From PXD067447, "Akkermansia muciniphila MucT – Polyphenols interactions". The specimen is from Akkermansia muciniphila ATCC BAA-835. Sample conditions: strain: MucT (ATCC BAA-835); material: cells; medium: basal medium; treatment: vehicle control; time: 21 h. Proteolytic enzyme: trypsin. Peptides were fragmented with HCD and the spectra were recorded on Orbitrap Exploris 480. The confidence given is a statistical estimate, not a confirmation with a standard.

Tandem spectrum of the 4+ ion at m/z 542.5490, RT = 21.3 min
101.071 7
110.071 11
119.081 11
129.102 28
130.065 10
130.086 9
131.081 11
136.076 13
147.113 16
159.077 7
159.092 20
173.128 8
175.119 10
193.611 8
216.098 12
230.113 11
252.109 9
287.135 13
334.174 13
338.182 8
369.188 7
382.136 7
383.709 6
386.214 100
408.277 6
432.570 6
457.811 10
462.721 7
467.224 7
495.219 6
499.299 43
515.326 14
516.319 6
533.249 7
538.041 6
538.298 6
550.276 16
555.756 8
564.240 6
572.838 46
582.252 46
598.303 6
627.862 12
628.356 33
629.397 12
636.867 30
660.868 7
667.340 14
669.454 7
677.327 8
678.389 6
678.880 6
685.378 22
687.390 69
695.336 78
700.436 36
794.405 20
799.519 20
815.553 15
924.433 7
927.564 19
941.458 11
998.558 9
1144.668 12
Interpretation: SLHEDIVTQDDVSIRIAKK
Match probability: 0.99
Mods: none
Share of listed intensity explained: 52%
Bond coverage: 11 of 18
Protein: Transcriptional regulator, DeoR family (Amuc_0468, B2UNT6)
Precursor neutral mass: 2166.167 Da
Peak annotations:
Q immonium 101.071
H immonium 110.071
y1-H2O+ 129.102
y1-NH3+ 130.086
y1+ 147.113
a2+ 173.128
internal TQ 230.113
b3+ 338.182
internal HED 382.136
y7++ 408.277
y8++ 457.811
b4+ 467.224
internal LHED 495.219
y9++ 515.326
p-H2O++++ 538.041
b5-H2O+ 564.240
y10++ 572.838
b5+ 582.252
y11-H2O++ 627.862
y11-NH3++ 628.356
y11++ 636.867
a6+ 667.340
b6-H2O+ 677.327
y12-H2O++ 678.389
y12-NH3++ 678.880
y12++ 687.390
b6+ 695.336
b7+ 794.405
y7+ 815.553
y10+ 1144.668
Likely interfering peptide: NHKGLYNNWIPNR [z=3] - y1+ 175.119, b2+ 252.109, y3+ 386.214, y4+ 499.299, y5+ 685.378, b8+ 941.458